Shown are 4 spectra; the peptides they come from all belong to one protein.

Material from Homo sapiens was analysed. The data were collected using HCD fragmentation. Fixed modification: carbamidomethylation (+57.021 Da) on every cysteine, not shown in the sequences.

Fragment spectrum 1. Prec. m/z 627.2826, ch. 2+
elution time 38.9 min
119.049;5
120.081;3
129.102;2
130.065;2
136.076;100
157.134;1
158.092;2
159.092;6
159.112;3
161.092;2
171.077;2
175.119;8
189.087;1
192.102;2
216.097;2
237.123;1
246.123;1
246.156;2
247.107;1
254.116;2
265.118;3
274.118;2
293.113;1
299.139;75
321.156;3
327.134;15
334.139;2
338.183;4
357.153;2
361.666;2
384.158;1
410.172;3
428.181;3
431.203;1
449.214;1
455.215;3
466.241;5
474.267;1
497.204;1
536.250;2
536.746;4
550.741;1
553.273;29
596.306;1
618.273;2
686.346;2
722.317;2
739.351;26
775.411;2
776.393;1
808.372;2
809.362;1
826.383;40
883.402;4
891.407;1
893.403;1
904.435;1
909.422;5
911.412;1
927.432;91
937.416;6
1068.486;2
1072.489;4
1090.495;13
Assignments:
175.119: y1 +R
338.183: y2 +Y
466.241: y3 +Q
553.273: y4 +S
739.351: y5 +W
826.383: y6 +S
927.432: y7 +T
1090.495: y8 +Y
327.134: b2 +YY
428.181: b3 +T
158.092: y1-NH3
321.156: y2-NH3
449.214: y3-NH3
536.250: y4-NH3
361.666: y5-NH3²⁺
808.372: y6-H2O
809.362: y6-NH3
909.422: y7-H2O
455.215: y7-H2O²⁺
1072.489: y8-H2O
536.746: y8-H2O²⁺
410.172: b3-H2O
497.204: b4-H2O
299.139: a2
618.273: prec-H2O²⁺
161.092: int. TS-CO
171.077: int. TS-H2O
189.087: int. TS
216.097: int. SQ
237.123: int. YT-CO
246.123: int. SW-CO
247.107: int. YT-H2O
265.118: int. YT
274.118: int. SW
136.076: imm(Y)
159.092: imm(W)
Interpretation: YYTSWSQYR
ID confidence: almost certain, 99%

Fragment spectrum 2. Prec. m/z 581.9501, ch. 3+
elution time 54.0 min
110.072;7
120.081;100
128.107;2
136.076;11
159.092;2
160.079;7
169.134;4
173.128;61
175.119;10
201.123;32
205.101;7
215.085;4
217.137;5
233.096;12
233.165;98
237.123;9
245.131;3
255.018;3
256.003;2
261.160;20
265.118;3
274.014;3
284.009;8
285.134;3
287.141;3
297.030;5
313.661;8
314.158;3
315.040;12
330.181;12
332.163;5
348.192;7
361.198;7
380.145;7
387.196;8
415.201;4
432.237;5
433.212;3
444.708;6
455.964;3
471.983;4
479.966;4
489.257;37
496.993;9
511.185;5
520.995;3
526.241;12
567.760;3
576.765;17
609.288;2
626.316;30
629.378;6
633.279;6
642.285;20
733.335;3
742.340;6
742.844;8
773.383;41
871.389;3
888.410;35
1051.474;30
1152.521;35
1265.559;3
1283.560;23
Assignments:
175.119: y1 +R
361.198: y2 +W
432.237: y3 +A
489.257: y4 +G
245.131: y4²⁺
626.316: y5 +H
313.661: y5²⁺
773.383: y6 +F
387.196: y6²⁺
888.410: y7 +D
444.708: y7²⁺
1051.474: y8 +Y
526.241: y8²⁺
1152.521: y9 +T
576.765: y9²⁺
1283.560: y10 +M
642.285: y10²⁺
742.340: y12²⁺ +SI
261.160: b2 +FI
348.192: b3 +S
609.288: y5-NH3
871.389: y7-NH3
567.760: y9-H2O²⁺
1265.559: y10-H2O
633.279: y10-H2O²⁺
733.335: y12-H2O²⁺
330.181: b3-H2O
233.165: a2
173.128: int. IS-CO
201.123: int. IS
205.101: int. MT-CO
215.085: int. MT-H2O
233.096: int. MT
237.123: int. TY-CO
265.118: int. TY
285.134: int. FH
332.163: int. SIM
380.145: int. TYD
433.212: int. SIMT
511.185: int. MTYD
110.072: imm(H)
120.081: imm(F)
136.076: imm(Y)
159.092: imm(W)
742.844: y12²⁺ isotope
Interpretation: FISIMTYDFHGAWR
ID confidence: almost certain, 99%

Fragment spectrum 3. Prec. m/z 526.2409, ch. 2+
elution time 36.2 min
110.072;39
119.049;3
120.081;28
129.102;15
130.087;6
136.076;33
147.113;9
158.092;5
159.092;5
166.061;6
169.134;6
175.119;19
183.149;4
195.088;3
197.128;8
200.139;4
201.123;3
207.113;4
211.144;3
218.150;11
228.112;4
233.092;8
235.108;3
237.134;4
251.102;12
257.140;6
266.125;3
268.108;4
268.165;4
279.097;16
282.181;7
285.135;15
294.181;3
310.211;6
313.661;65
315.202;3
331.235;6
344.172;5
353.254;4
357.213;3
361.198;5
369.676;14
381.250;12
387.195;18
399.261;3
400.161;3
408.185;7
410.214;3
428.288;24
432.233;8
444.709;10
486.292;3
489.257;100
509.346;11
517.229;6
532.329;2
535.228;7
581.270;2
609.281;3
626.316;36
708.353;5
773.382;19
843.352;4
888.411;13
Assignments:
175.119: y1 +R
361.198: y2 +W
432.233: y3 +A
489.257: y4 +G
626.316: y5 +H
313.661: y5²⁺
773.382: y6 +F
387.195: y6²⁺
888.411: y7 +D
444.709: y7²⁺
279.097: b2 +YD
158.092: y1-NH3
344.172: y2-NH3
251.102: a2
195.088: int. HG
257.140: int. FH-CO
266.125: int. HGA
285.135: int. FH
400.161: int. DFH
110.072: imm(H)
120.081: imm(F)
136.076: imm(Y)
159.092: imm(W)
Interpretation: YDFHGAWR
ID confidence: almost certain, 99%

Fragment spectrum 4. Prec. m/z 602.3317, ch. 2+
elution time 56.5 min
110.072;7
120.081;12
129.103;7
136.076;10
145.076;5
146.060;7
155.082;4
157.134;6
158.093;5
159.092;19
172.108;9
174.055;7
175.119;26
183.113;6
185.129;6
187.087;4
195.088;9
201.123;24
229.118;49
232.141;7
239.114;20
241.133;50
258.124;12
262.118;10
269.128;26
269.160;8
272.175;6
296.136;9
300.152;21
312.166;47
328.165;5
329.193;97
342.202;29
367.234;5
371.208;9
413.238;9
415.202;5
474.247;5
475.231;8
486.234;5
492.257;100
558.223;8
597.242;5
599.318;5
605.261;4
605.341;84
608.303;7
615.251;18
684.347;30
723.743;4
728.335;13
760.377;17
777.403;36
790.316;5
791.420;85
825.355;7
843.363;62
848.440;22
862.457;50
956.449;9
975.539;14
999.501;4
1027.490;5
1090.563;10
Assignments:
175.119: y1 +R
232.141: y2 +G
329.193: y3 +P
492.257: y4 +Y
605.341: y5 +L
791.420: y6 +W
862.457: y7 +A
975.539: y8 +L
1090.563: y9 +D
229.118: b2 +LD
342.202: b3 +L
413.238: b4 +A
599.318: b5 +W
158.093: y1-NH3
312.166: y3-NH3
474.247: y4-H2O
475.231: y4-NH3
201.123: a2
155.082: int. PG
157.134: int. LA-CO
185.129: int. LA
258.124: int. AW
371.208: int. LAW
486.234: int. DLAW
136.076: imm(Y)
159.092: imm(W)
Interpretation: LDLAWLYPGR
ID confidence: almost certain, 99%

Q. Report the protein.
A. Chitinase-3-like protein 1 (CHI3L1, P36222).

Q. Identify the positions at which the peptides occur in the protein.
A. YYTSWSQYR (27-35), LDLAWLYPGR (135-144), FISIMTYDFHGAWR (200-213), YDFHGAWR (206-213).

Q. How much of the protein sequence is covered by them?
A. Of 383 residues, they cover 33 (9%).